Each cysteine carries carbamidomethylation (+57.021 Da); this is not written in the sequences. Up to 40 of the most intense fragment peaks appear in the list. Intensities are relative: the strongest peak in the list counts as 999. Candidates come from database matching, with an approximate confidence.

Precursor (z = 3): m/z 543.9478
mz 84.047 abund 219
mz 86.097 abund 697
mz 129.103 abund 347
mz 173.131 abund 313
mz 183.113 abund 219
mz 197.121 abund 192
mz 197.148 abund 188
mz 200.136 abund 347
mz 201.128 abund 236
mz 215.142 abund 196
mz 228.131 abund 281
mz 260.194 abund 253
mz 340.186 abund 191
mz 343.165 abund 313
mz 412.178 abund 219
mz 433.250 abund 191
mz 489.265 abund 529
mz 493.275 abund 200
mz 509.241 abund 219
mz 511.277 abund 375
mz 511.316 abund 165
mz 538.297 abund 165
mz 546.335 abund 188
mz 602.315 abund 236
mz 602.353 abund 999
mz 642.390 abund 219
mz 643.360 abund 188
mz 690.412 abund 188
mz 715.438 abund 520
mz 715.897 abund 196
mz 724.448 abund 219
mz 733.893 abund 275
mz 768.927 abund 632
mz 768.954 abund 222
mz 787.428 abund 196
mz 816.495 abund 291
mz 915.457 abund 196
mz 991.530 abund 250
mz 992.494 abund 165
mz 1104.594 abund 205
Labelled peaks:
- 86.097: imm(L/I)
- 129.103: y1-H2O+
- 200.136: a2+
- 228.131: b2+
- 260.194: y2+
- 489.265: y4+
- 602.353: y5+
- 715.438: y6+
- 816.495: y7+
Candidate peptides:
1. NLELNDDTILNDIK (confidence 0.90)
Mods: none
Chemical formula: C69H116N18O27
Precursor mass error: -2.5 ppm
Explained intensity: 37%
Bond coverage: 6 of 13
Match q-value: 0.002
Source protein: Tetratricopeptide repeat protein 27 (TTC27, Q6P3X3)
Location: 314-327
Taxon: Homo sapiens

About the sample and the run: The sample was prepared from Homo sapiens. Digestion: trypsin. Acquired on TripleTOF 5600.